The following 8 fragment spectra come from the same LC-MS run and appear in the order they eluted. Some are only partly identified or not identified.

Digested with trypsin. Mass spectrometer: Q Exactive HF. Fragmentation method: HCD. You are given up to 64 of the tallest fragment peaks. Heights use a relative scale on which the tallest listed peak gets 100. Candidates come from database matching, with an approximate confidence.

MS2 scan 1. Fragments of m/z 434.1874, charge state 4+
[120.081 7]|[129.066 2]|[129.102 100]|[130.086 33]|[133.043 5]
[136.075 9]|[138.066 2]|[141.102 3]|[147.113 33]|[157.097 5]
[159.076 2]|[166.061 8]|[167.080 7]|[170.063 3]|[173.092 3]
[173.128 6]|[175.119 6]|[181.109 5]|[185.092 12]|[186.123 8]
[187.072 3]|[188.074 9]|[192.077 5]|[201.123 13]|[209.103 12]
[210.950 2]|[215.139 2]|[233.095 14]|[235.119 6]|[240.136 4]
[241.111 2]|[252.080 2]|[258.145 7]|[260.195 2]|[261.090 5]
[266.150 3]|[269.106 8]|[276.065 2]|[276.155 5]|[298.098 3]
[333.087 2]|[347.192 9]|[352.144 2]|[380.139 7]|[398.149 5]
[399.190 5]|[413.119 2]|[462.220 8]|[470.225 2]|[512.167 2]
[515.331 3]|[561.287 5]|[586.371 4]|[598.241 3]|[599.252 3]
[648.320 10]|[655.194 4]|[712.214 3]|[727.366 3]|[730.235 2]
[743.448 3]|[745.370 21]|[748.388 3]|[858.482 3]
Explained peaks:
y1 +K	147.113
y2 +E	276.155
y3 +A	347.192
y4 +D	462.220
y5 +V	561.287
y6 +S	648.320
y7 +P	745.370
b2 +ME	261.090
y1-H2O	129.102
y1-NH3	130.086
y2-H2O	258.145
y7-H2O	727.366
a2	233.095
int. C(+57.02)DG	333.087
int. EMH-H2O	380.139
int. EMH	398.149
int. PSVDA	470.225
imm(C(cam))	133.043
Proposed peptide: MEMHC(+57.02)DGKPSVDAEK
Probability: 99%

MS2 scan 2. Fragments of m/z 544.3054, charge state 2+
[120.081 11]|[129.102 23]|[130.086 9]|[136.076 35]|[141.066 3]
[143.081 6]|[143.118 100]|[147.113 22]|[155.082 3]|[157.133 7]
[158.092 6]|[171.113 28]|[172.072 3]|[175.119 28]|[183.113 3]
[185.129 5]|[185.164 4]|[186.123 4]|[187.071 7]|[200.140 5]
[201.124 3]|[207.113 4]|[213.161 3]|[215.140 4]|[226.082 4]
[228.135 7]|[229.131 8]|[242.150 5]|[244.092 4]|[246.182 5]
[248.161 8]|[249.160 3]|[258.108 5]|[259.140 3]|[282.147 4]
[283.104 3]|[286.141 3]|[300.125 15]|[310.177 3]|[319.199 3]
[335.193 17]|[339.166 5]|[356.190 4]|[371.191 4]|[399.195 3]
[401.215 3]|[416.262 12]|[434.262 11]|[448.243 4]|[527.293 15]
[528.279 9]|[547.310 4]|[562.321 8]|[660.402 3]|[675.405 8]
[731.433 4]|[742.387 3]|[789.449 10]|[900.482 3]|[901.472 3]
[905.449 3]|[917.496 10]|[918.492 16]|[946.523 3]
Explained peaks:
y1 +R	175.119
y3 +QI	416.262
y7	917.496
b2 +LG	171.113
b3 +D	286.141
y1-NH3	158.092
b8-H2O^2	448.243
a2	143.118
Proposed peptide: LGDRVMQIR
Probability: 30%

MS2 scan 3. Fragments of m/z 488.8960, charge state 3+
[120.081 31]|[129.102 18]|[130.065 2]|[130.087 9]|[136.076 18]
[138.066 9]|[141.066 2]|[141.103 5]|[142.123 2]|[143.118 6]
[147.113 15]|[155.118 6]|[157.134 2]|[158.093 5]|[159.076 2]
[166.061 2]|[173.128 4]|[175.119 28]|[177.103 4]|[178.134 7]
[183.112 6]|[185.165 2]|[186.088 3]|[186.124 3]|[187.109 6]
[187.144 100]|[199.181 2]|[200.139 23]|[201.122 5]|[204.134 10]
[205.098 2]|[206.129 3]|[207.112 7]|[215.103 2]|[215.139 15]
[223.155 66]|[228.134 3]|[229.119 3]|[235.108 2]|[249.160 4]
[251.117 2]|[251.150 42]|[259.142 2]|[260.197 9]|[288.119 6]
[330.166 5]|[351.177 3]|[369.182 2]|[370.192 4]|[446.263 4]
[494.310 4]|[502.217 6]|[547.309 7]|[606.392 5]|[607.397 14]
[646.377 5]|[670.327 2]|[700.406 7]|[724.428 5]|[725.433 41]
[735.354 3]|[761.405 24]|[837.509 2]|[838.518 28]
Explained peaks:
y1 +K	147.113
y2 +G	204.134
b2 +NI	228.134
y1-H2O	129.102
y1-NH3	130.087
y2-H2O	186.124
y2-NH3	187.109
a2	200.139
imm(F)	120.081
Proposed peptide: NIFSMHC(+57.02)SANVGK
Probability: 75%

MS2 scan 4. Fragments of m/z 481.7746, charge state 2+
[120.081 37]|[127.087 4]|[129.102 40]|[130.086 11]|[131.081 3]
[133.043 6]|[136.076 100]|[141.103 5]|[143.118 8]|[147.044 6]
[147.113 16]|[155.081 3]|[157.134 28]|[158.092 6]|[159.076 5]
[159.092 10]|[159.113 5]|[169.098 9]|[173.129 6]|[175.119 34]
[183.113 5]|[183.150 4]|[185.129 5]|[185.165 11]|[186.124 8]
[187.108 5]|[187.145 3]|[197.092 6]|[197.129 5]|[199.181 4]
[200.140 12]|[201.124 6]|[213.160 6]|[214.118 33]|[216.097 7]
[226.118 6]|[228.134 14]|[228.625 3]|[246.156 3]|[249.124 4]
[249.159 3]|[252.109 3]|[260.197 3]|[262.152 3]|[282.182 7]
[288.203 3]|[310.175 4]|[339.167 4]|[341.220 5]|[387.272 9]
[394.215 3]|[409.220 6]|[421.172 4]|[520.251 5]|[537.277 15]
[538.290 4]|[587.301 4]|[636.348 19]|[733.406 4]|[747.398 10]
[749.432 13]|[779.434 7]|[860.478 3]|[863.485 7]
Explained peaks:
y1 +R	175.119
y2 +S	262.152
y5 +FIN	636.348
y6 +L	749.432
y7 +N	863.485
b2 +VN	214.118
y1-NH3	158.092
b2-NH3	197.092
b3-NH3	310.175
a2	186.124
imm(F)	120.081
Proposed peptide: VNLFINSR
Probability: 75%

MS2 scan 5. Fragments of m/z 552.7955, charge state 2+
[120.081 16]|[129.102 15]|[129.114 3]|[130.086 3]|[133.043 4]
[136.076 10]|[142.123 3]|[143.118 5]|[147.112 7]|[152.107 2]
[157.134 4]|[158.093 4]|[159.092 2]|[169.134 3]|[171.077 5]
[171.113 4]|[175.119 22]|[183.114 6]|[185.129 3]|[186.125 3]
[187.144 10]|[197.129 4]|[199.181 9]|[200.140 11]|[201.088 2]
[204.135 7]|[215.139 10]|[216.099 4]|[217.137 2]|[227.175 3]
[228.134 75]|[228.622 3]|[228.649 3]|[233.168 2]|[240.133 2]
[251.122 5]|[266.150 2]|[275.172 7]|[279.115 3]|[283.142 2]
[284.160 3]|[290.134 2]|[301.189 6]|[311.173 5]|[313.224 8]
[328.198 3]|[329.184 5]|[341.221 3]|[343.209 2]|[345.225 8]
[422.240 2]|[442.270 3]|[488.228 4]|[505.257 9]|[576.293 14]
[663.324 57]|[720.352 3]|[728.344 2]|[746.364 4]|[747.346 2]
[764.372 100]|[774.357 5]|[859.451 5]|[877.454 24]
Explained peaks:
y1 +R	175.119
y3 +GL	345.225
y4 +C(+57.02)	505.257
y5 +A	576.293
y6 +S	663.324
y7 +T	764.372
y8 +L	877.454
b3 +GGL	228.134
b4 +L	341.221
b5 +T	442.270
y1-NH3	158.093
y3-NH3	328.198
y4-NH3	488.228
y7-H2O	746.364
y7-NH3	747.346
y8-H2O	859.451
a3	200.140
a4	313.224
int. GL-CO	143.118
int. GL	171.113
int. LT-CO	187.144
int. LT-H2O	197.129
int. LL-CO	199.181
int. LT	215.139
int. LL	227.175
imm(R)	129.114
imm(C(cam))	133.043
Proposed peptide: GGLLTSAC(+57.02)GLR
Probability: 98%

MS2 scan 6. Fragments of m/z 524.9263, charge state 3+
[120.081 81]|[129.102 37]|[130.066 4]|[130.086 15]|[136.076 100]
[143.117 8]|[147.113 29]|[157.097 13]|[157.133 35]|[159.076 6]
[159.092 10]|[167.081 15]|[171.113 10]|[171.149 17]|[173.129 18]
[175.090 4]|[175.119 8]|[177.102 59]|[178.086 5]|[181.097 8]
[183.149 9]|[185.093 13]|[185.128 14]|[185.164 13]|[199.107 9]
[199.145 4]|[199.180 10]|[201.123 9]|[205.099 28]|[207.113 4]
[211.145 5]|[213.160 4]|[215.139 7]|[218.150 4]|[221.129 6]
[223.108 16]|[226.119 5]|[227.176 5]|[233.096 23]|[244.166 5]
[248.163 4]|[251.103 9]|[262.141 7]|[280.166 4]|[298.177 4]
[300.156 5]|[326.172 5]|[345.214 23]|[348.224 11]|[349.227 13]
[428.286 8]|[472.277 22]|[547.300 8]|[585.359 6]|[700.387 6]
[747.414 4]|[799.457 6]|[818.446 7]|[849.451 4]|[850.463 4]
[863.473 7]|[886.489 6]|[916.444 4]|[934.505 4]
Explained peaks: none made
Proposed peptide: no confident match

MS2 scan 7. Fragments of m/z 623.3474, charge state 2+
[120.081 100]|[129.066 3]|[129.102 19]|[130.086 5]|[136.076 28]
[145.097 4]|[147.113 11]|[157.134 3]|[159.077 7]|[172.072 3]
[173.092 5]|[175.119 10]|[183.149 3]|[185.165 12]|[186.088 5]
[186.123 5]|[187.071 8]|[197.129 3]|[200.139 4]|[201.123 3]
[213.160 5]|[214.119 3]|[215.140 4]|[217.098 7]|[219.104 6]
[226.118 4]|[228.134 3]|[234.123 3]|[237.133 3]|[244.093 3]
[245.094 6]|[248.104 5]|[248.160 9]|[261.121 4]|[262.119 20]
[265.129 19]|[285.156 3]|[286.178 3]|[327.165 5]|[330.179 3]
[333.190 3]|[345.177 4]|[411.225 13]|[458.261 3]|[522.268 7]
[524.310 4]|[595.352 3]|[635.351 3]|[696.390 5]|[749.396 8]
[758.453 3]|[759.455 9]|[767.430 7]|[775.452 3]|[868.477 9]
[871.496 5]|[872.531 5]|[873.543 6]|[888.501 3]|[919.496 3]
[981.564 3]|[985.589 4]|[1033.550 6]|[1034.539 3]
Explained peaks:
y1 +R	175.119
y4 +PYS	522.268
y5 +L	635.351
y6 +N	749.396
y8 +GI	919.496
y9 +N	1033.550
b2 +VL	213.160
a2	185.165
imm(Y)	136.076
Proposed peptide: VLNGINLPYSR
Probability: 70%

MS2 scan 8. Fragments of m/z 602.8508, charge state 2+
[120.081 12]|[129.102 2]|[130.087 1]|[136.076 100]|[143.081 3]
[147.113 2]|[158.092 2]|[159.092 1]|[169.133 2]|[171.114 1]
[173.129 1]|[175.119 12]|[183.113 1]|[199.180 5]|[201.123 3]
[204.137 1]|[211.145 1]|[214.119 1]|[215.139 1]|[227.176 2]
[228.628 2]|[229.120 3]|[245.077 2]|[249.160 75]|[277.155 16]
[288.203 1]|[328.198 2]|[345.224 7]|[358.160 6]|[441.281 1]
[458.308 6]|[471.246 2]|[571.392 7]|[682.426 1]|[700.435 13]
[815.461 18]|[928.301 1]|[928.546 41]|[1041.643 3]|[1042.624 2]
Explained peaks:
y1 +K	147.113
y5	571.392
y6 +E	700.435
y7 +D	815.461
y8 +I	928.546
b2 +YL	277.155
y1-H2O	129.102
y1-NH3	130.087
y2-NH3	201.123
y6-H2O	682.426
a2	249.160
int. LI-CO	199.180
int. LI	227.176
int. ID	229.120
int. DE	245.077
int. IDE	358.160
int. LIDE	471.246
imm(Y)	136.076
Proposed peptide: YLIDEPKKAK
Probability: 95%